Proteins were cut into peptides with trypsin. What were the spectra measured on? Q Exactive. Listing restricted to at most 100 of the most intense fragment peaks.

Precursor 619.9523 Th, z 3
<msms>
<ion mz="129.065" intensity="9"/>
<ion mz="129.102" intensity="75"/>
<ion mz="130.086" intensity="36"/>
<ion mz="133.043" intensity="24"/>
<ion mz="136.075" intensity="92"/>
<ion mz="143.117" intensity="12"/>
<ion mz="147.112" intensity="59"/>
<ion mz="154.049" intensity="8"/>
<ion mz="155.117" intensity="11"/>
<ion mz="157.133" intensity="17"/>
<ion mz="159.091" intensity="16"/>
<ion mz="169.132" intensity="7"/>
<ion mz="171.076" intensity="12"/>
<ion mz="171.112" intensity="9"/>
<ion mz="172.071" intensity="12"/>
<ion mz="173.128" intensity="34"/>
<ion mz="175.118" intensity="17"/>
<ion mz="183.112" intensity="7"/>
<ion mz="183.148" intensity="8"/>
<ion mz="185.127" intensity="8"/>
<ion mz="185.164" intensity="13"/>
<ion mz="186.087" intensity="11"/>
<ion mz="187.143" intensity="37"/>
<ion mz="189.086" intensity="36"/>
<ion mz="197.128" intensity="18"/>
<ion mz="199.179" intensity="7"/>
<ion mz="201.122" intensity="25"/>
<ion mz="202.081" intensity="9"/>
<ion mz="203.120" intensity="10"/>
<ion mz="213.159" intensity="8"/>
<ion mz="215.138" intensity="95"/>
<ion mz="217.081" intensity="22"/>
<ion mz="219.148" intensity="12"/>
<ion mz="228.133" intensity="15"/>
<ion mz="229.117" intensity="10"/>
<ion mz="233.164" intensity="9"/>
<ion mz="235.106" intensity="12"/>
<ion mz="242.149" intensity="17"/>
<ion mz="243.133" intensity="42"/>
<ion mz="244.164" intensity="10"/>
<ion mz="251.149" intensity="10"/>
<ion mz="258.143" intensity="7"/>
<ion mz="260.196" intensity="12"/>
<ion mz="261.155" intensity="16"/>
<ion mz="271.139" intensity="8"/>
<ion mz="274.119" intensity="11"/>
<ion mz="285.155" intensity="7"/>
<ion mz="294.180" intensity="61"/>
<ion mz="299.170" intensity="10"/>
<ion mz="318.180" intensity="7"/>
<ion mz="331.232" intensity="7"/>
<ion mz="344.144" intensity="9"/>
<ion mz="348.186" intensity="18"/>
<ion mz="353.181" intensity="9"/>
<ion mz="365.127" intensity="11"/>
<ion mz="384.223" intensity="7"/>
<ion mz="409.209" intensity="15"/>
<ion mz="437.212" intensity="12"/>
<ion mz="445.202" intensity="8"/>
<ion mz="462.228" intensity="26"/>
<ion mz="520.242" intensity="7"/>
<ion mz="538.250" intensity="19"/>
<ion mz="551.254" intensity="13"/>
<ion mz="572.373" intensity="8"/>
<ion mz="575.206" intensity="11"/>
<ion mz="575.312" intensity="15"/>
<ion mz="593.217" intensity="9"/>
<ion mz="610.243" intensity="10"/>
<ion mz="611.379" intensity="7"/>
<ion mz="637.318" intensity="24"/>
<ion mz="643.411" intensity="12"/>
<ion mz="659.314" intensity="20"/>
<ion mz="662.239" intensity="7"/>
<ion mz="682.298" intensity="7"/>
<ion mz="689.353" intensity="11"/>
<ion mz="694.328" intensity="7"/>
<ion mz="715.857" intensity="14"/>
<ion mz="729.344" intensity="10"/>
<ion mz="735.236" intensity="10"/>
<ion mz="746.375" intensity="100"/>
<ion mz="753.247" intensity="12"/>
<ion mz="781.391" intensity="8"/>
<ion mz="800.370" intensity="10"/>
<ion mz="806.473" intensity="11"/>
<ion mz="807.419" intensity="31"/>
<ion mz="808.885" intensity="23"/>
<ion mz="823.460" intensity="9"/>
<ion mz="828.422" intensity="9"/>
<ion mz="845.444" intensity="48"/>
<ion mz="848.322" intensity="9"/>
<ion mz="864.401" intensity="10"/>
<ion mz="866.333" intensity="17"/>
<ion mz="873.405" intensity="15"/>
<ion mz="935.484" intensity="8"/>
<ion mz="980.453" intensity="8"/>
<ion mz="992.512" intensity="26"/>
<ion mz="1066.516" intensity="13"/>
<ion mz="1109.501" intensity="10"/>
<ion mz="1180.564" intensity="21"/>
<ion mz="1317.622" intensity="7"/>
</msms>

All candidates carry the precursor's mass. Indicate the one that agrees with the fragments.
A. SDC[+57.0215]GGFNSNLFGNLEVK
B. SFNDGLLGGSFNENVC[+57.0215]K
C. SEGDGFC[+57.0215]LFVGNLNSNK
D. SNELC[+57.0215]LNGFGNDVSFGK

Answer: C
Matched ions (b and y): 1 for A, 2 for B, 13 for C and 2 for D.

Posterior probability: 99%
Assigned peaks:
mz,ion
746.38,y7
129.10,y1-H2O
147.11,y1
845.44,y8
189.09,a2
130.09,y1-NH3
992.51,y9
462.23,y4
133.04,Imm-C(cam)
217.08,b2
348.19,y3
866.33,b8
261.16,y2
575.31,y5
753.25,b7
575.21,b6-H2O
689.35,y6
365.13,GFC[+57.0215] internal
729.34,y7-NH3
735.24,b7-H2O
848.32,b8-H2O
593.22,b6
828.42,y8-NH3
271.14,VGN internal
445.20,y4-NH3
285.16,GNL internal
384.22,VGNL internal